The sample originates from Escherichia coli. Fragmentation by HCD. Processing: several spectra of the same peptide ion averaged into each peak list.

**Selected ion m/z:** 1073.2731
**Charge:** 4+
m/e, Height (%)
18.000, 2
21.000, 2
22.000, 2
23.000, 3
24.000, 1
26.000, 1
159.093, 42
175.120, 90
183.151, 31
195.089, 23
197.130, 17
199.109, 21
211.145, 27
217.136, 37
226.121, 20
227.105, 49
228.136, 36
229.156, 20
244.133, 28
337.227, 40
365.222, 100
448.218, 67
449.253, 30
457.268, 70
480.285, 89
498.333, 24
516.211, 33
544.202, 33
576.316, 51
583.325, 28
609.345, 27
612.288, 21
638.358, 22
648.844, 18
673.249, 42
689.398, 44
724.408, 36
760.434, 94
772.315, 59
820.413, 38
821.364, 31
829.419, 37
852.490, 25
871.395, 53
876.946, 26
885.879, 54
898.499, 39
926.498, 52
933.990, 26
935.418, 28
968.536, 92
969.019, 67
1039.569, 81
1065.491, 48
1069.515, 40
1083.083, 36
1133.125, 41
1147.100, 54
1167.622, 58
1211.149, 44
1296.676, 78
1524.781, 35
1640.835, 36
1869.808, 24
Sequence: MSMGHEVVGHWFNEEVKENLALLDEVEQAAHALKGSER, almost certain
Modified residues: none
Monoisotopic mass: 4289.0634 Da
Cleavages seen: 23 of 37
Organism: Escherichia coli
Order not fixed by the main ion series: M1-H5, G9-H10, W11-E14, E18-L20, A21-L22, E25-V26, G35-E37
Fragment matches:
159.093  Imm-W
175.120  y1
195.089  internal GH
228.136  internal NL
448.218  y4
449.253  y8^2
516.211  a5
544.202  b5
576.316  y5
648.844  y12^2
673.249  b6
689.398  y6
760.434  y7
772.315  b7
820.413  y15^2
821.364  b14^2
871.395  b8
876.946  y16^2
885.879  b15^2
935.418  b16^2
968.536  y9
969.019  y18^2
1039.569  y10
1065.491  b10
1147.100  y21^2
1167.622  y11
1211.149  y22^2
1296.676  y12
1524.781  y14
1869.808  b16